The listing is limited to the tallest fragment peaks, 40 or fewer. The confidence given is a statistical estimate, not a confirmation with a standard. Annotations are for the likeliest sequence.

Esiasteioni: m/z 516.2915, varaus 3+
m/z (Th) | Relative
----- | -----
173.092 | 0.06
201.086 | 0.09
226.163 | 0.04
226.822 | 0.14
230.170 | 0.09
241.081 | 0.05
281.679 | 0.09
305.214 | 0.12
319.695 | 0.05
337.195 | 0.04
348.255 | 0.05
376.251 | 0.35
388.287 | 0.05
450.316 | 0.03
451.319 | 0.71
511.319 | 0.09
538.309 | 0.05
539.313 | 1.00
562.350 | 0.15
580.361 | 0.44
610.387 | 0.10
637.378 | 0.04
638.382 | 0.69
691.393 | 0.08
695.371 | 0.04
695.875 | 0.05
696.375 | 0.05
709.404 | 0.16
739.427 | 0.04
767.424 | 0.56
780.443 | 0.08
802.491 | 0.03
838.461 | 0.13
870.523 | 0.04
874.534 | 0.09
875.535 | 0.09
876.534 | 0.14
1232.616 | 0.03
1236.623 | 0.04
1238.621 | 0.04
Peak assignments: 451.32 [y1 +K[+304.2071]]; 226.16 [y1^2]; 580.36 [y2 +E]; 709.40 [y3 +E]; 780.44 [y4 +A]; 376.25 [b1 +[+304.2071]-A]; 539.31 [b2 +Y]; 638.38 [b3 +V]; 767.42 [b4 +E]; 838.46 [b5 +A]; 562.35 [y2-H2O]; 281.68 [y2-H2O^2]; 691.39 [y3-H2O]; 348.26 [a1]; 511.32 [a2]; 610.39 [a3]; 739.43 [a4]; 173.09 [internal-EA-CO]; 201.09 [internal-EA]; 305.21 [cleaved tag]
Leading candidate: [+304.2071]-AYVEAEEK[+304.2071] (99%)
Modifications: a TMTpro tag on the N-terminus and a TMTpro tag on K8
Precursor error: -0.6 ppm
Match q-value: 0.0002
Source protein: Ribonucleoside-diphosphate reductase (nrdA, Q6MLM3)
Protein positions: 371-378
Organism: Bdellovibrio bacteriovorus
Neutral mass: 1545.853 Da

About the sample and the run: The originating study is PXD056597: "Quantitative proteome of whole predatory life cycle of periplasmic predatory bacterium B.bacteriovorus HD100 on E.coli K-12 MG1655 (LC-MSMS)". This one is from Bdellovibrio bacteriovorus HD100. Experimental condition: strain: HD100 and K-12 MG1655; material: cell pellet; genotype: wild type; medium: Ca/HEPES buffer. Digestion: trypsin. Spectrometer: Orbitrap Fusion Lumos.